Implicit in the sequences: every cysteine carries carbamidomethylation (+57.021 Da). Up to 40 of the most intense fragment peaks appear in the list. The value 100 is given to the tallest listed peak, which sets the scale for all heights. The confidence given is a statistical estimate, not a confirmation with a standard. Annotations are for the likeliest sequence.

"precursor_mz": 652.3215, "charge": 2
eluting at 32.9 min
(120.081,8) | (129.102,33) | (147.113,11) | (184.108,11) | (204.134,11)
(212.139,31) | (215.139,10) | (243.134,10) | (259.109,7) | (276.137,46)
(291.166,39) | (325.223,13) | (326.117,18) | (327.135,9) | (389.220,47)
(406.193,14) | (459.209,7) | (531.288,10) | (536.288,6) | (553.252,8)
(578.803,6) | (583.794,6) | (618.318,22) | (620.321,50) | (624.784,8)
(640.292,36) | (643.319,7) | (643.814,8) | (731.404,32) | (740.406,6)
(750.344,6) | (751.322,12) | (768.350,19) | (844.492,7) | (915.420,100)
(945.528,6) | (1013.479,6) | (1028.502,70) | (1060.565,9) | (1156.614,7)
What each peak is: 147.113 (y1 +K) | 204.134 (y2 +G) | 291.166 (y3 +S) | 406.193 (y4 +D) | 640.292 (y6 +SF) | 768.350 (y7 +Q) | 915.420 (y8 +F) | 1028.502 (y9 +I) | 578.803 (y10^2+ +K) | 276.137 (b2 +M(+15.99)K) | 389.220 (b3 +I) | 536.288 (b4 +F) | 1013.479 (b8) | 129.102 (y1-18) | 750.344 (y7-18) | 751.322 (y7-17) | 212.139 (b2-64) | 259.109 (b2-17) | 325.223 (b3-64) | 620.321 (precursor-64^2+) | 643.319 (precursor-18^2+) | 643.814 (precursor-17^2+) | 120.081 (immonium F)
Putative IDs:
- M(+15.99)KIFQSFDSGK (almost certain)
Elemental formula: C58H90N14O18S
Matched intensity: 76%
Bonds covered: 9 of 10
Observed mass: 1302.628 Da
Likely interfering peptide: LEDTILSPTASR (2+), giving 243.134 (b2) | 459.209 (b4) | 531.288 (y5) | 618.318 (y6) | 731.404 (y7) | 844.492 (y8) | 945.528 (y9) | 1060.565 (y10)

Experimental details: Recorded for this sample: run type: standard; material: synthetic tryptic peptide pool. Acquired on Orbitrap Fusion ETD with HCD. Sample: chemically synthesised peptides.